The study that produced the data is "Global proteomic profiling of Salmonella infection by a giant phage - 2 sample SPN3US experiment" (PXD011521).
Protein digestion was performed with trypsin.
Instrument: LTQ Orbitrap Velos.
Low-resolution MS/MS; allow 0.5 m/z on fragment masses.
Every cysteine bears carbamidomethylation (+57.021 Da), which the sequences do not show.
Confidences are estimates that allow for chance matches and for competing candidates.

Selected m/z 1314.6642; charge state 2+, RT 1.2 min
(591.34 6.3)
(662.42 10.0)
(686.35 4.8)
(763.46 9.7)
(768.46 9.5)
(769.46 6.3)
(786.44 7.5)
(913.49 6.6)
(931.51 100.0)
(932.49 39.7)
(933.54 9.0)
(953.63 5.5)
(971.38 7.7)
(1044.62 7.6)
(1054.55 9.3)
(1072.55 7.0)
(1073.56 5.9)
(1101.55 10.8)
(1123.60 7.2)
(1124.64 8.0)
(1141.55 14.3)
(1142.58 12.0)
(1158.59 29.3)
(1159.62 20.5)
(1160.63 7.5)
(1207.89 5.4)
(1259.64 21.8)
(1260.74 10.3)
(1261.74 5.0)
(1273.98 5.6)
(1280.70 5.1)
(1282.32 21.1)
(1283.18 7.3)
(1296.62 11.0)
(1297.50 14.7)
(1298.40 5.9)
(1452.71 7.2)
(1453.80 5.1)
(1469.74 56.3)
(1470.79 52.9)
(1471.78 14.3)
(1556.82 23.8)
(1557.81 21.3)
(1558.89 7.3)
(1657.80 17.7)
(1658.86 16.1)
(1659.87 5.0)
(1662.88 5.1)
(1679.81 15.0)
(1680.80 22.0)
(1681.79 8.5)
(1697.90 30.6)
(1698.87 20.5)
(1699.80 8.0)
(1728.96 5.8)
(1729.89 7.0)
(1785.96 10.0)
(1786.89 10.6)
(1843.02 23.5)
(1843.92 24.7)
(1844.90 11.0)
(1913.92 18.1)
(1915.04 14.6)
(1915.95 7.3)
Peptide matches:
1. TNGEVTLAGGATSPLTGGLPATATEDVK [99%]
Chemical formula: C111H186N30O43
Monoisotopic mass: 2627.3290 Da
Explained intensity: 69%
Cleavages seen: 14 of 27
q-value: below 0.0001
Observed mass: 2627.314 Da
Stretches of unproven order: T1-L7, P14-L15, G18-L19, P20-A21, T24-K28
Annotation: 591.34 (y5), 662.42 (y6), 763.46 (y7), 931.51 (y9), 1101.55 (y11), 1158.59 (y12), 1259.64 (y13), 1469.74 (y15), 1556.82 (y16), 1657.80 (y17), 1728.96 (y18), 1785.96 (y19), 1843.02 (y20), 1913.92 (y21), 786.44 (b8), 971.38 (b11), 1072.55 (b12), 1697.90 (b19), 913.49 (y9-H2O), 768.46 (b8-H2O), 1054.55 (b12-H2O), 1679.81 (b19-H2O), 1680.80 (b19-NH3), 1141.55 (b13-H2O or y12-NH3), 932.49 (y9 iso1), 1073.56 (b12 iso1), 1260.74 (y13 iso1), 1557.81 (y16 iso1), 1658.86 (y17 iso1), 1681.79 (b19-NH3 iso1), 1698.87 (b19 iso1), 1729.89 (y18 iso1), 1786.89 (y19 iso1), 1843.92 (y20 iso1), 1915.04 (y21 iso1)